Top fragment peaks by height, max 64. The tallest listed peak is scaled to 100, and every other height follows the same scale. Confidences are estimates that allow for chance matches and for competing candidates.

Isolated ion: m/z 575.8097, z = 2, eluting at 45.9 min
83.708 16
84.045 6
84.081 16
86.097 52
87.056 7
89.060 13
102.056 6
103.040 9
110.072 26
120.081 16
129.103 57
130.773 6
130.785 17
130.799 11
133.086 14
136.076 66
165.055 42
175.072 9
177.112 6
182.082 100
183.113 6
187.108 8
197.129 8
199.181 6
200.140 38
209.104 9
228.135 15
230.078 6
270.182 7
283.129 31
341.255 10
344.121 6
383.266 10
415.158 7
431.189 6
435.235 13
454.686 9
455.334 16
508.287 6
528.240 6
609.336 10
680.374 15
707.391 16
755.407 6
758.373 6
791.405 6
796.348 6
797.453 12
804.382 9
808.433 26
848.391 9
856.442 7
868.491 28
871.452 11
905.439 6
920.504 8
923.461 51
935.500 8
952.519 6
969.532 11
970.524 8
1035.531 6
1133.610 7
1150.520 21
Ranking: {"VKIINDNATY": 0.99}
Modifications: none | Formula: C51H83N13O17 | Monoisotopic mass: 1149.6030 Da | Share of listed intensity explained: 35% | Backbone bonds with an ion: 4 of 9 | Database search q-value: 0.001 | Protein's organism: Homo sapiens
Ion assignments:
| m/z | ion |
|---|---|
| 84.081 | K-NH3 immonium |
| 86.097 | L/I immonium |
| 87.056 | N immonium |
| 136.076 | Y immonium |
| 182.082 | y1 |
| 283.129 | y2 |
| 341.255 | b3 |
| 344.121 | internal-NDN |
| 415.158 | internal-NDNA |
| 797.453 | b7 |
| 868.491 | b8 |
| 905.439 | y8-H2O |
| 952.519 | b9-NH3 |
| 969.532 | b9 |
Probably co-isolated: NLDQATRVAY [z=2] - b2 228.135, y4 508.287, y5 609.336, y6 680.374, y7 808.433, y8 923.461

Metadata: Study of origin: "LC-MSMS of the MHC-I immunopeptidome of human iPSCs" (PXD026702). Sample from Homo sapiens. Experimental condition: strain: Fibro-iPSC; material: cells; treatment: interferon gamma; dose: 40 ng/mL; time: 72 hours; extract: MHC class I immunoprecipitation (W6/32). No enzymatic digestion preceded the measurement of these peptides. Instrument of acquisition: Q Exactive HF.